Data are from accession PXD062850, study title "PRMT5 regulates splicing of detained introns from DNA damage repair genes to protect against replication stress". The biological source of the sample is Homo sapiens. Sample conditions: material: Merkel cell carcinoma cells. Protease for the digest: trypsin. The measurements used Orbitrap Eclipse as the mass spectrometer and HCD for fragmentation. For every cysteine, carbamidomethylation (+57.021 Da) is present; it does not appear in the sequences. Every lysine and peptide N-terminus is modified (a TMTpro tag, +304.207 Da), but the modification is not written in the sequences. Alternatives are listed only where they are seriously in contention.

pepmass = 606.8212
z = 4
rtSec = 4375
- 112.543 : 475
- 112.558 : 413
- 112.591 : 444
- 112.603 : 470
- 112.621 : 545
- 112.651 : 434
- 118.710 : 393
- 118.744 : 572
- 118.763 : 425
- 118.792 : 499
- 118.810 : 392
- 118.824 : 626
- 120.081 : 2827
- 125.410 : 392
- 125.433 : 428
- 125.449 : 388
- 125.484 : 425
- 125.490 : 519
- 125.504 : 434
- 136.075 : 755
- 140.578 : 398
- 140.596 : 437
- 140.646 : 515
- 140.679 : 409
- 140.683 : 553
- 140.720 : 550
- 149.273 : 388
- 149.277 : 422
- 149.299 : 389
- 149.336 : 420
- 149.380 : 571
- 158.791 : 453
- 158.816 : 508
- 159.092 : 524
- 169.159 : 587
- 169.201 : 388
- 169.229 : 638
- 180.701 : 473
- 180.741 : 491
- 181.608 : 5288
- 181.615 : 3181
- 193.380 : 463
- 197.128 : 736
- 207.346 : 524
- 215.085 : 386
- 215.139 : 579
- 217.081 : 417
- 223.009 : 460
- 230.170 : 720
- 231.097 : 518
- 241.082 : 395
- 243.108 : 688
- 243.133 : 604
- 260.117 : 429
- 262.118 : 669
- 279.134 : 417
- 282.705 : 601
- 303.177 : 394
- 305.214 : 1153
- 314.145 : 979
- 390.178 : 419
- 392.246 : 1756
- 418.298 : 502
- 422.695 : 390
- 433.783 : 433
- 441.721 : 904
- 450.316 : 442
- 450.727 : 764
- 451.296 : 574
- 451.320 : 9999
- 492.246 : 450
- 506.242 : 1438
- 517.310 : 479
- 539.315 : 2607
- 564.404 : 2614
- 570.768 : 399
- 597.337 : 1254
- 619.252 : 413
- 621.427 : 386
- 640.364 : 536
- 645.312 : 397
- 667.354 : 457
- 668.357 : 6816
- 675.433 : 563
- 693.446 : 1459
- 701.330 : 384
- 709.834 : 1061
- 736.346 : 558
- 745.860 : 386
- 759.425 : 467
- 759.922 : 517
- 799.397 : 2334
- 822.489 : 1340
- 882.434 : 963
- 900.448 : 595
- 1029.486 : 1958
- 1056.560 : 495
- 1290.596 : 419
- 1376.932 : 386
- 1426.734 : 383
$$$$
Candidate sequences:
#1 SFEMTEFNQALEEIK 99%
PTMs: only the fixed ones; Calculated mass: 2423.2540 Da; Mass error: +0.7 ppm; Share of listed intensity explained: 48%; Bonds covered: 11 of 14; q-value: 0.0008; Source protein: Serine/threonine-protein kinase RIO2 (RIOK2, Q9BVS4); Position in protein: 390-404; Protein's organism: Homo sapiens; Neutral mass: 2423.256 Da
Explained peaks: F immonium = 120.081 | LE-CO internal = 215.139 | TE internal = 231.097 | NQ internal = 243.108 | LE internal = 243.133 | FN internal = 262.118 | y(2)²⁺ = 282.705 | tag ion = 305.214 | NQA internal = 314.145 | FNQ internal = 390.178 | b(1) = 392.246 | y(1) = 451.320 | b(2) = 539.315 | y(2) = 564.404 | a(3) = 640.364 | b(3) = 668.357 | y(3)-H2O = 675.433 | y(3) = 693.446 | b(4) = 799.397 | y(4) = 822.489 | b(5)-H2O = 882.434 | b(5) = 900.448 | b(6) = 1029.486 | b(8) = 1290.596